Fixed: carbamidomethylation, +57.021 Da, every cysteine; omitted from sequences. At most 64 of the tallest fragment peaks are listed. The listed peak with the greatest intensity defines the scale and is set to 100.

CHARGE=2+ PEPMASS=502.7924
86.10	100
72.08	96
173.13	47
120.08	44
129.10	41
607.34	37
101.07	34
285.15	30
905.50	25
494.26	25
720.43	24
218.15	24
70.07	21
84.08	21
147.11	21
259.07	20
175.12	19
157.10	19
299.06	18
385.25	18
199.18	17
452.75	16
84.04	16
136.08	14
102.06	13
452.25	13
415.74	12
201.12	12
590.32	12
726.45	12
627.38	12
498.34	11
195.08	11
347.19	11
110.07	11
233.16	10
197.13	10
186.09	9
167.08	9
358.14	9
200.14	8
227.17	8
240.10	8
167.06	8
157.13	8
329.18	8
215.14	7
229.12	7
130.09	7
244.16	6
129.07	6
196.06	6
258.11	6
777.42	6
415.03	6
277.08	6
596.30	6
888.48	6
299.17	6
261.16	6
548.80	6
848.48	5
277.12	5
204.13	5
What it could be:
#1 VGQILFEAK	0.99
Modified residues: none
Elemental formula: C47H77N11O13
Calculated mass: 1003.5702 Da
Error: +0.0 ppm
Share of listed intensity explained: 65%
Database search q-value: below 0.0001
Taxon: Nasonia vitripennis
Measured neutral mass: 1003.570 Da
Order taken from the database: none
Matched peaks: 147.11 = y1, 218.15 = y2, 347.19 = y3, 494.26 = y4, 607.34 = y5, 720.43 = y6, 848.48 = y7, 905.50 = y8, 157.10 = b2, 285.15 = b3, 130.09 = y1-NH3, 200.14 = y2-H2O, 201.12 = y2-NH3, 329.18 = y3-H2O, 415.74 = y7-H2O++, 888.48 = y8-NH3, 129.10 = a2, 186.09 = internal-GQ, 199.18 = internal-IL-CO, 227.17 = internal-IL, 233.16 = internal-LF-CO, 261.16 = internal-LF, 277.12 = internal-FE, 299.17 = internal-GQI, 72.08 = imm V, 84.04 = imm E-H2O, 84.08 = imm K-NH3, 86.10 = imm L/I, 101.07 = imm Q, 102.06 = imm E, 120.08 = imm F

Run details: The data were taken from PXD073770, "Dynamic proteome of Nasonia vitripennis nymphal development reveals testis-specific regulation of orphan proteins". The origin of the sample is Nasonia vitripennis. Proteolytic enzyme: trypsin. Instrument | Q Exactive HF.